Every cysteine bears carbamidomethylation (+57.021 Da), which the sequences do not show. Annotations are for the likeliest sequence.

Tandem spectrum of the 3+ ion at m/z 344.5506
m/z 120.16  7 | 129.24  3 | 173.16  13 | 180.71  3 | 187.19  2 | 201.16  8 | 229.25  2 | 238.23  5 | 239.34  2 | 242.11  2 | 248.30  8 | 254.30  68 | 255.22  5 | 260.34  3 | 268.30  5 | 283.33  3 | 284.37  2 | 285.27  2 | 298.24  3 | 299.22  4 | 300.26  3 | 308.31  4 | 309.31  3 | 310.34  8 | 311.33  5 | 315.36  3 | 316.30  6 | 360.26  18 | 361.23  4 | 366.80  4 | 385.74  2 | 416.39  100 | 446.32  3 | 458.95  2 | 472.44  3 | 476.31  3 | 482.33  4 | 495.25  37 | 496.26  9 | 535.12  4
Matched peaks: y4 482.33, y7++ +VLH 416.39, b2 +SI 201.16, y2-H2O 254.30, a2 173.16
First choice: SIVLHPLPR (confidence 99%)
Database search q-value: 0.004 | Measured neutral mass: 1030.630 Da

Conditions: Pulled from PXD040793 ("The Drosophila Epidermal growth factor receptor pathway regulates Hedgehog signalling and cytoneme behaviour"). The sample comes from Drosophila melanogaster. Sample conditions: material: whole larvae; genotype: act-Gal4, Gal80ts > UAS-Ihog-RFP; treatment: RFP-Trap pull-down of Ihog-RFP; time: 18 h transgene expression; extract: RFP-Trap immunoprecipitate. The digesting enzyme was trypsin. Spectra from LTQ Orbitrap Velos, fragmentation method CID. MS2 resolution: low (0.5 m/z tolerance).